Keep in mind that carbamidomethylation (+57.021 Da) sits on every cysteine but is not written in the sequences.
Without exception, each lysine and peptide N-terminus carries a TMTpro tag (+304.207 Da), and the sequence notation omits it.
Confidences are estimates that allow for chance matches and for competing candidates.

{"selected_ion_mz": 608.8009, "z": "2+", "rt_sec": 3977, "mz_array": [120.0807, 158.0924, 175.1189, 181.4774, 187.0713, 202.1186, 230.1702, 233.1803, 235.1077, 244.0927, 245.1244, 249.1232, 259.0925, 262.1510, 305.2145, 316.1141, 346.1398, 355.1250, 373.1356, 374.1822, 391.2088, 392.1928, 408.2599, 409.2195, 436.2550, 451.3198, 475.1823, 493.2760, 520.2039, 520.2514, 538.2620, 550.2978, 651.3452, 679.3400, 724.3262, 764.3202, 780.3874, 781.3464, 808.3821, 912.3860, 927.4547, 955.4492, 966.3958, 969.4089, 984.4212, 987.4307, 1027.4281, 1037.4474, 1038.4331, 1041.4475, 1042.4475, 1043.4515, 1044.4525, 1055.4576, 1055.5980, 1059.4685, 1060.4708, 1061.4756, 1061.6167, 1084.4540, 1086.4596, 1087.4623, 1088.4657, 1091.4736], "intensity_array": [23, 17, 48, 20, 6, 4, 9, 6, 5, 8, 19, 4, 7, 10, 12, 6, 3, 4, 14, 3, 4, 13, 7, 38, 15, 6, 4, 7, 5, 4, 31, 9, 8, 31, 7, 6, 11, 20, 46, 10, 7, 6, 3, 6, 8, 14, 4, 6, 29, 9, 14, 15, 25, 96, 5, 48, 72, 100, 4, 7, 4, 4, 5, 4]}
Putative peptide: MGGEEFSR
Estimated confidence: 99%
Mods: only the fixed ones
Molecular formula: C45[13C]7H82N12[15N]2O17S
Calculated monoisotopic mass: 1215.5879 Da
Precursor mass error: -0.5 ppm
Matched intensity: 43%
Measured neutral mass: 1215.587 Da
Stretches of unproven order: none
Ions assigned:
120.0807	imm(F)
158.0924	y(1)-NH3
175.1189	y(1)
244.0927	internal-GGE
245.1244	y(2)-NH3
262.1510	y(2)
305.2145	cleaved tag
316.1141	internal-GEE
373.1356	internal-GGEE
391.2088	y(3)-H2O
392.1928	y(3)-NH3
408.2599	a(1)
409.2195	y(3)
436.2550	b(1)
493.2760	b(2)
520.2514	y(4)-H2O
538.2620	y(4)
550.2978	b(3)
651.3452	a(4)
679.3400	b(4)
724.3262	y(6)
764.3202	y(7)-NH3
780.3874	a(5)
781.3464	y(7)
808.3821	b(5)
927.4547	a(6)
955.4492	b(6)

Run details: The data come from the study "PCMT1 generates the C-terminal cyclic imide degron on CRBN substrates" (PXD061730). Species in the dataset: Homo sapiens and Mus musculus. Experimental condition: run type: fraction series; material: hippocampus; tmt channels: wild type and Crbn knockout mice (4 each); fraction: 14. The protease here was trypsin. Spectra from Orbitrap Eclipse, fragmentation method HCD.